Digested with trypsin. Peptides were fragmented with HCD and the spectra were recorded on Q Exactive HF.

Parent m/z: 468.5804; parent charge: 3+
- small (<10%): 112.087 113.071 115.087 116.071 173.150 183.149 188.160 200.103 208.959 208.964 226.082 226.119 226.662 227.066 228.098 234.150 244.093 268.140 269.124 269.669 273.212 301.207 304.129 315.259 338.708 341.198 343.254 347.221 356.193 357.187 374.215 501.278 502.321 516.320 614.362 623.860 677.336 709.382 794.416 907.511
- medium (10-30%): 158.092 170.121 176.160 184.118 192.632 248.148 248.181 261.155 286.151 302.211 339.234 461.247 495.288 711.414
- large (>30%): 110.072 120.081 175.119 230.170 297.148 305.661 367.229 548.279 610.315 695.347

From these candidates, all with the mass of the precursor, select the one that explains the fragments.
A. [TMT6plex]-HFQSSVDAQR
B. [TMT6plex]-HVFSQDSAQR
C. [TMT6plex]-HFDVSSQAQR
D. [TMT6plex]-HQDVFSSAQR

D - [TMT6plex]-HQDVFSSAQR.

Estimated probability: 99%
Ions assigned:
110.072,Imm-H
112.087,Imm-R-NH3
120.081,Imm-F
158.092,y1-NH3
175.119,y1
184.118,b1(2+)
200.103,int. AQ
230.170,whole tag
244.093,int. QD
248.148,b2(2+)
286.151,y2-NH3
297.148,b3-NH3(2+)
305.661,b3(2+)
339.234,a1
357.187,y3-NH3
367.229,b1
374.215,y3
461.247,y4
495.288,b2
548.279,y5
610.315,b3
677.336,y6-H2O
695.347,y6
709.382,b4
794.416,y7